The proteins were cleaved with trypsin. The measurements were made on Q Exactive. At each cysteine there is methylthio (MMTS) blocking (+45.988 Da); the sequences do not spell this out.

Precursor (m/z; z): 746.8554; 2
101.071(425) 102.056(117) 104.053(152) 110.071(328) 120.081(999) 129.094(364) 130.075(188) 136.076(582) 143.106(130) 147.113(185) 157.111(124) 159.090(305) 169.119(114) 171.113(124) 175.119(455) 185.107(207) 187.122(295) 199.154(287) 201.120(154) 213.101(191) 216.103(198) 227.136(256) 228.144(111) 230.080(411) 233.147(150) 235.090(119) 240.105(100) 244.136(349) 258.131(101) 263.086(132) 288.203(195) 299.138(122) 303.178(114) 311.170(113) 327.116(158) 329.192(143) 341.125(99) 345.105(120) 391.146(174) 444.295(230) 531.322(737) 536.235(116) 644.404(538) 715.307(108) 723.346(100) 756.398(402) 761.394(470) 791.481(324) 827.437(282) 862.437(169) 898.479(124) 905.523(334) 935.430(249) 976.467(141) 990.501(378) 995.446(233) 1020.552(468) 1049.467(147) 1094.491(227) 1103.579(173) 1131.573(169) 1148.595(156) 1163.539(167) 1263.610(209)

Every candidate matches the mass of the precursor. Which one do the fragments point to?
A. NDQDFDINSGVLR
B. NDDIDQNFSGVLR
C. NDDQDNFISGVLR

C, NDDQDNFISGVLR. b and y ion matches: 7 for A, 8 for B and 11 for C.

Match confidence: near certain, 99%
Ion assignments:
- 101.07: imm Q
- 120.08: imm F
- 175.12: y1
- 230.08: b2
- 288.20: y2
- 345.11: b3
- 444.30: y4
- 531.32: y5
- 644.40: y6
- 791.48: y7
- 905.52: y8
- 1020.55: y9
- 1131.57: y10-NH3
- 1148.60: y10